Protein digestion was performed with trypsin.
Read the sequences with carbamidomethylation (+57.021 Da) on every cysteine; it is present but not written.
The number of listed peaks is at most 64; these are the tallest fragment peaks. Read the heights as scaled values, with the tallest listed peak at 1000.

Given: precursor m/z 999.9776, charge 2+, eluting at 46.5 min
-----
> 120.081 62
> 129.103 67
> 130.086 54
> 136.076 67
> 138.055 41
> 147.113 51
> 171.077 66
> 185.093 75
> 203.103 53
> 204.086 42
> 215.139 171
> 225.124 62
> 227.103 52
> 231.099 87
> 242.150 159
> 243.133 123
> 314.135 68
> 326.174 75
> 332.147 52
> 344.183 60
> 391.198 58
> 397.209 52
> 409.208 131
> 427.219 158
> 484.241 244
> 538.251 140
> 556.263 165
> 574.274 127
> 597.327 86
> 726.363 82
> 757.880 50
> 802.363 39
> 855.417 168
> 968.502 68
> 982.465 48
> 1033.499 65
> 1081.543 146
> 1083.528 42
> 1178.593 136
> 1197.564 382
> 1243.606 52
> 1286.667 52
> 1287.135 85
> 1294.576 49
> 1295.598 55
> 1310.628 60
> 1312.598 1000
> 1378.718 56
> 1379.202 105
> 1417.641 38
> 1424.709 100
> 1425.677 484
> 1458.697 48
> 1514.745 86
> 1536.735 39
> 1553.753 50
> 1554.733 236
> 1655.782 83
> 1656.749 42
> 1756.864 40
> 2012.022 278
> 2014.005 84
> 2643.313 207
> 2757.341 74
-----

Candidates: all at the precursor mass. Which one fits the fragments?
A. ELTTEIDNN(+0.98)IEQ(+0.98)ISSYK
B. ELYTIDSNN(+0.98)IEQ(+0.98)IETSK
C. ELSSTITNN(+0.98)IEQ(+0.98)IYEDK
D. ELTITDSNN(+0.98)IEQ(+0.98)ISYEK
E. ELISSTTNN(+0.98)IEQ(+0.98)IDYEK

A fits best.

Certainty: probable
Close rivals: ELTTEIDN(+0.98)NIEQ(+0.98)ISSYK (unlikely)
Interpreted peaks under the best match: 129.103 y1-H2O | 130.086 y1-NH3 | 136.076 imm Y | 147.113 y1 | 185.093 internal-TT-H2O | 203.103 internal-TT | 215.139 a2 | 225.124 b2-H2O | 231.099 internal-TE | 243.133 b2 | 314.135 internal-TTE-H2O | 326.174 b3-H2O | 332.147 internal-TTE | 344.183 b3 | 397.209 y3 | 427.219 b4-H2O | 484.241 y4 | 556.263 b5-H2O | 574.274 b5 | 597.327 y5 | 726.363 y6 | 855.417 y7 | 968.502 y8 | 1083.528 y9 | 1197.564 y10 | 1294.576 y11-H2O | 1312.598 y11 | 1425.677 y12 | 1536.735 y13-H2O | 1554.733 y13 | 1655.782 y14